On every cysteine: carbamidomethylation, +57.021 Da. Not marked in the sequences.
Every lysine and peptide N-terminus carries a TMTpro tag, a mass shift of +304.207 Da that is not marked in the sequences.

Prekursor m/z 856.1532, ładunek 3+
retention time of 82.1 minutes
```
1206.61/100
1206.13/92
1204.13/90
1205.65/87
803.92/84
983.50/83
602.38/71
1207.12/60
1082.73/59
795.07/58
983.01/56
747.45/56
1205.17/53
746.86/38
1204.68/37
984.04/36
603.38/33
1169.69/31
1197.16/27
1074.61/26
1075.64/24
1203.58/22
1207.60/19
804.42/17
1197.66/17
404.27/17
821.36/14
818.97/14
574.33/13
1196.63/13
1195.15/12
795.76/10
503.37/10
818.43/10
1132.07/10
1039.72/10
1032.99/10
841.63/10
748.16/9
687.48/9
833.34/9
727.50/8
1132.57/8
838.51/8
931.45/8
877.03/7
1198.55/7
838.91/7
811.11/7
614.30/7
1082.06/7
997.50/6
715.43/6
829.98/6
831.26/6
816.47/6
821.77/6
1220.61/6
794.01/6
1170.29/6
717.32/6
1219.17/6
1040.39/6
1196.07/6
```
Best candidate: VVALQSGDKETLDLWQR, 0.99
Molecular formula: C102[13C]14H190N26[15N]4O34; Calculated mass: 2565.4412 Da; Mass error: -1.3 ppm; Share of listed intensity explained: 25%; Backbone bonds with an ion: 13 of 16; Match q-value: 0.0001; Source protein: Arginine--tRNA ligase (argS, A0A291QCZ5); Residues: 224-240; Observed mass: 2565.438 Da
Fragment annotation:
ion	m/z
b1	404.27
b2	503.37
b3	574.33
y4	602.38
y4 13C	603.38
b4	687.48
y5	717.32
y9(2+)	746.86
y10(2+)	804.42
b10(2+)	818.97
y11(2+)	833.34
b13(2+)	983.50
y15(2+)	1032.99
b14(2+)	1039.72
b8	1074.61
y16(2+)	1082.06
b15(2+)	1132.57
b16(2+)	1197.16

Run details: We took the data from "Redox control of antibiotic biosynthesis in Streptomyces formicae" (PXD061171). The analysed material came from Streptomyces formicae. Conditions of this sample: material: whole-cell biomass; medium: SFM agar; time: 5 days growth. The digest was prepared with trypsin. The spectra come from Orbitrap Eclipse, and fragmentation was by CID. Fragment masses are of low resolution, good to about 0.5 m/z.